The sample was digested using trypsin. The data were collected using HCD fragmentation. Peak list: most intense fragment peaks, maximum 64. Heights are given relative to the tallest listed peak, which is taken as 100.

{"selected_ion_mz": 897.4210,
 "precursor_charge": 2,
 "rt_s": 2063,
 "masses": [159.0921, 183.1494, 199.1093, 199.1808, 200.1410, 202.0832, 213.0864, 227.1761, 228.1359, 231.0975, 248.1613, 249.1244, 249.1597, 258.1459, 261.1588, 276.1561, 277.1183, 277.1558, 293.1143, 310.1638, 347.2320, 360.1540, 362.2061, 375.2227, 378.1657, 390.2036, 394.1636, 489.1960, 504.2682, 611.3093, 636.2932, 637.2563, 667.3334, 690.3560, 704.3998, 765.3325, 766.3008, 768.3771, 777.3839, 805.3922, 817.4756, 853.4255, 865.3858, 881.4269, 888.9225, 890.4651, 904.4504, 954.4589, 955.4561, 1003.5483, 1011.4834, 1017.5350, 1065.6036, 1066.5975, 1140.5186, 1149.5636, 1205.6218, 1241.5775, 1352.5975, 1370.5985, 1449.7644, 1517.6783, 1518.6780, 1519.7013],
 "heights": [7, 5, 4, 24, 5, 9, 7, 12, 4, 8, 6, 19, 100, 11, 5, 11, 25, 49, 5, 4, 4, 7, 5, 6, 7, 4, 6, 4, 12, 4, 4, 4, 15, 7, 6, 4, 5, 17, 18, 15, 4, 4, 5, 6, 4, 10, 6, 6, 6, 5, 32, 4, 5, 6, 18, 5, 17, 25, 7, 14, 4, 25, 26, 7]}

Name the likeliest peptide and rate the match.
YIFETEGWTYEVEK
Confidence: very high, 99%

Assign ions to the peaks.
249.16 -> a(2), 277.16 -> b(2), 1011.48 -> y(8), 1518.68 -> b(12), 1241.58 -> y(10), 277.12 -> internal-FE, 1517.68 -> y(12), 249.12 -> internal-FE-CO, 1140.52 -> y(9), 768.38 -> y(6), 667.33 -> y(5), 1370.60 -> y(11), 504.27 -> y(4), 258.15 -> y(2)-H2O, 276.16 -> y(2), 231.10 -> internal-ET, 213.09 -> internal-ET-H2O, 1352.60 -> y(11)-H2O, 159.09 -> immonium W, 360.15 -> internal-FET-H2O, 378.17 -> internal-FET, 375.22 -> y(3), 394.16 -> internal-TYE, 955.46 -> y(7) isotope, 954.46 -> y(7), 261.16 -> internal-IF, 293.11 -> internal-YE, 390.20 -> internal-IFE, 636.29 -> b(5)-H2O

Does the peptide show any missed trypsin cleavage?
Count: 0.

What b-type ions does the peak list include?
b2 and b12.

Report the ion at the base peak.
m/z 249.1597: a(2), the first 2 residues (YI), charge 1+, minus CO.

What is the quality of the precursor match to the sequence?
By calculation the m/z is 897.4171, which means an error of +4.4 ppm.